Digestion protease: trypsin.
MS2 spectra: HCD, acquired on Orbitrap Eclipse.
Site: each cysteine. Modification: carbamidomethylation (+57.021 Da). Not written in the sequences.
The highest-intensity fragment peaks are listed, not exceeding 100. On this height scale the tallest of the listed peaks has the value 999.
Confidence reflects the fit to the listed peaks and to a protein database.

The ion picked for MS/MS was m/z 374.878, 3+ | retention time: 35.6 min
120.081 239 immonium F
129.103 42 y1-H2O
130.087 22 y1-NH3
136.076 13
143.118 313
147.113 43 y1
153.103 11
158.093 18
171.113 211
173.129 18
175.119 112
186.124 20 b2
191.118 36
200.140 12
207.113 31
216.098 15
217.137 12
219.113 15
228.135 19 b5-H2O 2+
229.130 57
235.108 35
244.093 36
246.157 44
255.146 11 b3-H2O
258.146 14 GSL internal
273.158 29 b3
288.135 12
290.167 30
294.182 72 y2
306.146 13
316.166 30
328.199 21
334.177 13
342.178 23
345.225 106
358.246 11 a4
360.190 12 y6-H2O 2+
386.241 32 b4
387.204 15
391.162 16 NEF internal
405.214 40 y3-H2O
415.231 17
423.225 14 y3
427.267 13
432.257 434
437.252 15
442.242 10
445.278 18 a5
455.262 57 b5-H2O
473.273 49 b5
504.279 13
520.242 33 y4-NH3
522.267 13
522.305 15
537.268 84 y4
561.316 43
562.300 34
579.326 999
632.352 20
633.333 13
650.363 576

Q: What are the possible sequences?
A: KGSLSINEFK (confidence 0.99)
Another precursor seems to contribute: VAFSVAR (2+), giving b2 171.113, y1 175.119, y2 246.157, y3 345.225, y4 432.257, b5 504.279, y5 579.326, y6 650.363